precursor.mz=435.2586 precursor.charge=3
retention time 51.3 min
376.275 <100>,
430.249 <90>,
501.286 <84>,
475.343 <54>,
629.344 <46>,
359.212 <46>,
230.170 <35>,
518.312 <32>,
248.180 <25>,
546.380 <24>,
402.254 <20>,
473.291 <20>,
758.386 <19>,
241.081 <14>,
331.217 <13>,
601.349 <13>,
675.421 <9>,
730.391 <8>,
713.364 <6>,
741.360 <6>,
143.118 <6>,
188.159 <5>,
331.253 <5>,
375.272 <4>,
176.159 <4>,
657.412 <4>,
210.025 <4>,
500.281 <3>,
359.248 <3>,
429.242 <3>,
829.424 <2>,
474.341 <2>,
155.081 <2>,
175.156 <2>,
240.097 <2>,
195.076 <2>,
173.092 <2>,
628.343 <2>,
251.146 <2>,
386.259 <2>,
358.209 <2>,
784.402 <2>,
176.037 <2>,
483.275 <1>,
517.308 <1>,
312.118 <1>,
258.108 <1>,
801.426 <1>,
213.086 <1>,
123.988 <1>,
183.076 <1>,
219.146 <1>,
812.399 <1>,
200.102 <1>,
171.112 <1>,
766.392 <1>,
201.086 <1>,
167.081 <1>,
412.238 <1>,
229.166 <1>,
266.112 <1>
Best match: [TMT6plex]-EAAQEAVK[TMT6plex] - 0.99
Modified residues: a TMT 6/10/11-plex tag on the N-terminus and a TMT 6/10/11-plex tag on K8
Bonds covered: 7 of 7
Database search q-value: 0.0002
Observed mass: 1302.754 Da
Peak labels: 143.118 int(AV-CO), 171.112 int(AV), 173.092 int(EA-CO), 183.076 int(EA-H2O), 200.102 int(AQ), 201.086 int(EA), 230.170 cleaved tag, 240.097 int(QE-H2O), 258.108 int(QE), 331.217 a_1, 359.212 b_1, 359.248 y_1-NH3, 376.275 y_1, 402.254 a_2, 412.238 b_2-H2O, 430.249 b_2, 475.343 y_2, 483.275 b_3-H2O, 501.286 b_3, 546.380 y_3, 601.349 a_4, 629.344 b_4, 657.412 y_4-H2O, 675.421 y_4, 730.391 a_5, 741.360 b_5-NH3, 758.386 b_5, 801.426 a_6, 812.399 b_6-NH3, 829.424 b_6

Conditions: Taxon: Homo sapiens. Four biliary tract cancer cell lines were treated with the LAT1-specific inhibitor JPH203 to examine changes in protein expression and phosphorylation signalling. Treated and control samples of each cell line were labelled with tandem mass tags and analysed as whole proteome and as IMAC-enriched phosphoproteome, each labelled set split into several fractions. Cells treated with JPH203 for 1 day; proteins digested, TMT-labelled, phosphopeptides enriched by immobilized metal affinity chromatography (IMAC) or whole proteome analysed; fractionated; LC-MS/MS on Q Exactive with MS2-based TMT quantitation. Recorded for this sample: strain: KKU-213; material: biliary tract cancer cells; extract: whole proteome. Protease for the digest: trypsin. Run on Q Exactive.